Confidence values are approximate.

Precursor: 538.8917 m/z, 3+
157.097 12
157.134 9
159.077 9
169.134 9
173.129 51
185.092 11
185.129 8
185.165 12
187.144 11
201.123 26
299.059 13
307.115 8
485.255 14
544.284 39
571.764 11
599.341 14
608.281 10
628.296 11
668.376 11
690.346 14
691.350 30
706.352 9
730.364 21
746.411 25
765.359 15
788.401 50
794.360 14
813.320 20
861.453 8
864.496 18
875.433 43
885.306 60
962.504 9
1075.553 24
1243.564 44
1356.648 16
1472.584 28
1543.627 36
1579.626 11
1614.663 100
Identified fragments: 544.284 -> y5 | 730.364 -> y6 | 1472.584 -> y13 | 1543.627 -> y14 | 885.306 -> b9 | 1614.663 -> precursor
Proposed sequence: AAGEGQFADWPQGSR with a calcium ion in place of two protons (+37.947 Da); the site is not settled (confidence 40%) or another sequence or form (confidence 60%)

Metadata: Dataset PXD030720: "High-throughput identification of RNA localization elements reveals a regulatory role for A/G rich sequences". This sample is of Mus musculus origin. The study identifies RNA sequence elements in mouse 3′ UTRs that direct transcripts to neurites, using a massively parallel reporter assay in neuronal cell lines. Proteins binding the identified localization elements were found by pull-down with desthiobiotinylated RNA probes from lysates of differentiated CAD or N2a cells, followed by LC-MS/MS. The sample: material: RNA pull-down eluate from differentiated neuronal cell lysate; extract: desthiobiotinylated RNA affinity purification. The protease here was trypsin. The measurements were made on Q Exactive HF. These are deconvoluted peaks, so an ion of higher charge, the precursor included, can appear at its 1+ m/z.